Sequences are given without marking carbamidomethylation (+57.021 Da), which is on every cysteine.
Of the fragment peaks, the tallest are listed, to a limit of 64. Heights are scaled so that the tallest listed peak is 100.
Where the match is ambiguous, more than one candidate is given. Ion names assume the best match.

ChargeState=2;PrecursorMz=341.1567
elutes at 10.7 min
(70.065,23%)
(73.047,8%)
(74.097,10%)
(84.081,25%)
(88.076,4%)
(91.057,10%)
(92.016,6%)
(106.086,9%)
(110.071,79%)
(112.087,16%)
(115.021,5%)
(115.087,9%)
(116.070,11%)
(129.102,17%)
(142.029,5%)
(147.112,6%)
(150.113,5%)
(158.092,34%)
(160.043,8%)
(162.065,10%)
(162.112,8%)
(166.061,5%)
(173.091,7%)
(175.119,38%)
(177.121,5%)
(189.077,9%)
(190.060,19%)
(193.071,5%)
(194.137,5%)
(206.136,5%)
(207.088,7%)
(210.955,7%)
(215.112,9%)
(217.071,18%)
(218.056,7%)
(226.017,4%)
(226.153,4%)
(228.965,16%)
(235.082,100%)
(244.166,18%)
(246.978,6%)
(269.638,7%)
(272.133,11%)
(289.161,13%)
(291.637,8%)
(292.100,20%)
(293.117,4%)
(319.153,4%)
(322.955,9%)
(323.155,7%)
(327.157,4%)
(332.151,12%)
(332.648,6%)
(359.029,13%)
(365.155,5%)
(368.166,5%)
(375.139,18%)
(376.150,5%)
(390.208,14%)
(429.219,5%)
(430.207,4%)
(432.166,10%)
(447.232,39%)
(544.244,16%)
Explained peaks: 110.071 = immonium H | 112.087 = immonium R-NH3 | 158.092 = y1-NH3 | 175.119 = y1 | 207.088 = a2 | 215.112 = y2-NH3 | 217.071 = b2-H2O | 218.056 = b2-NH3 | 235.082 = b2 | 272.133 = y3-NH3 | 289.161 = y3 | 292.100 = b3 | 332.151 = prec-H2O++ | 375.139 = b4-H2O | 390.208 = y4 | 429.219 = y5-H2O | 430.207 = y5-NH3 | 432.166 = b5-H2O | 447.232 = y5 | 544.244 = y6
Putative IDs:
- HN(-17.03)GTGGR	medium, 75%
- another sequence or form	very low, 25%

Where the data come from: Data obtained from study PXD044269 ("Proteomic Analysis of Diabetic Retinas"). The origin of the sample is Mus musculus. Recorded for this sample: strain: C57BL/6J; material: retina; extract: global proteome (no glycan enrichment). Protease for the digest: trypsin. Spectra from LTQ Orbitrap Velos, fragmentation method HCD.